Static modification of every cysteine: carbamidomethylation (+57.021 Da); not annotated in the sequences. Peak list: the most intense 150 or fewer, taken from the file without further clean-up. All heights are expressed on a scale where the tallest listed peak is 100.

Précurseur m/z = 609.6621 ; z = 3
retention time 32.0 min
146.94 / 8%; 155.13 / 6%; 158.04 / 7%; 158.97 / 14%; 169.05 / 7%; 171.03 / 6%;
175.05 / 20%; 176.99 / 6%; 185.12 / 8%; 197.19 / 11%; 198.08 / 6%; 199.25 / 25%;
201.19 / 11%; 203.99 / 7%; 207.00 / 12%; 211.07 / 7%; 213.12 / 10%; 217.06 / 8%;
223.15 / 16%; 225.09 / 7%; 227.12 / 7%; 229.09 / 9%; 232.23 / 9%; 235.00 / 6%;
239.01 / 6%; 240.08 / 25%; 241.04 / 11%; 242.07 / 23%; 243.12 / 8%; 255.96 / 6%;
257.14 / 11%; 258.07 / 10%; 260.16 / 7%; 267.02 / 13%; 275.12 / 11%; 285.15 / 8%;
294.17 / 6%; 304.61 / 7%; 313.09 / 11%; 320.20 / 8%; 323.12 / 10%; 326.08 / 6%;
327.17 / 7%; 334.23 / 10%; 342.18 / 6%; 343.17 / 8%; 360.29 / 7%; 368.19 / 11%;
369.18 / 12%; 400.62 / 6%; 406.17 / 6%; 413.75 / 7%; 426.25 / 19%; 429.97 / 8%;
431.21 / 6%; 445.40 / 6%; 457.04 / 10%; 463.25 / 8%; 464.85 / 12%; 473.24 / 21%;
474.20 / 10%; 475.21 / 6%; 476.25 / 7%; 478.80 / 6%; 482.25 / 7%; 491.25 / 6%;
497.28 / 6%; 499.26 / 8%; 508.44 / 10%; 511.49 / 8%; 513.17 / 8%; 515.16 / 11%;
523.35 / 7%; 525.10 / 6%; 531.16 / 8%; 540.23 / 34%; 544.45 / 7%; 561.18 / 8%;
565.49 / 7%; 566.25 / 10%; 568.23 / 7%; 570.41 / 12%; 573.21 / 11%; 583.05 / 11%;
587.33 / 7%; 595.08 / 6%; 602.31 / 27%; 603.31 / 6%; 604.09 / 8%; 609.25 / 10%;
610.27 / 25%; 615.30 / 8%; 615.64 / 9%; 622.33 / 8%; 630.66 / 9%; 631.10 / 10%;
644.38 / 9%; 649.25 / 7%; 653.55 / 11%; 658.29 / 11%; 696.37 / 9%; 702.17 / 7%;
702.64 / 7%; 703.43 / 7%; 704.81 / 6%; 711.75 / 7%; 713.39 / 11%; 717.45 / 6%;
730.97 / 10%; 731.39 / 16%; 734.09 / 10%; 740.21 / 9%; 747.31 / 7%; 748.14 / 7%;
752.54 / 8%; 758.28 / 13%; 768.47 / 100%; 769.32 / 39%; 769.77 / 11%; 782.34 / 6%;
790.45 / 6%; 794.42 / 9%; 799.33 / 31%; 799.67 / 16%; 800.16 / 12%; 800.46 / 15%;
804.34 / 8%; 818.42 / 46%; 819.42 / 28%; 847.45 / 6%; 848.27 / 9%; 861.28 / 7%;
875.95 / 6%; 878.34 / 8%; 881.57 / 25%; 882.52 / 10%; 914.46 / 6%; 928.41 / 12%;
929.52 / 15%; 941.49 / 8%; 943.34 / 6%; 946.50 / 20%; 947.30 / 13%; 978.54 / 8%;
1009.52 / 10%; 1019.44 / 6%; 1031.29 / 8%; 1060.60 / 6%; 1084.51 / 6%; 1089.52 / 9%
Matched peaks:
| m/z | ion |
|---|---|
| 175.05 | y1 +R |
| 232.23 | y2 +G |
| 360.29 | y3 +Q |
| 473.24 | y4 +I |
| 602.31 | y5 +E |
| 731.39 | y6 +E |
| 818.42 | y7 +S |
| 946.50 | y8 +Q |
| 644.38 | y11++ +LDL |
| 369.18 | b3 +RVL |
| 185.12 | b3++ |
| 426.25 | b4 +G |
| 540.23 | b5 +N |
| 768.47 | b7 +LD |
| 881.57 | b8 +L |
| 1009.52 | b9 +Q |
| 342.18 | y3-H2O |
| 343.17 | y3-NH3 |
| 713.39 | y6-H2O |
| 603.31 | y5 M+1 |
| 769.32 | b7 M+1 |
| 819.42 | y7 M+1 |
| 882.52 | b8 M+1 |
Best match: RVLGNLDLQSEEIQGR (99%)
Modifications: none
Bond coverage: 12 of 15
From protein: Lysine-specific demethylase 6B (KDM6B, O15054)
Location: 1016-1031
Neutral mass: 1825.964 Da
Residues whose order the peaks leave open: R1-L3, L6-D7

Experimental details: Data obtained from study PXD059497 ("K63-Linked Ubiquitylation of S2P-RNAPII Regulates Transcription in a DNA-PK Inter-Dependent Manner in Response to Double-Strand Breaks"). Source species: Homo sapiens. Experimental condition: strain: U2OS; material: cell lysate immunoprecipitate; treatment: neocarzinostatin; time: 2 h; antibody: S2P-RNAPII; extract: immunoprecipitation, on-bead digestion. Protease used: trypsin. Instrument: Orbitrap Fusion Lumos (fragmentation by HCD). The fragment scans are low resolution (about ±0.5 m/z).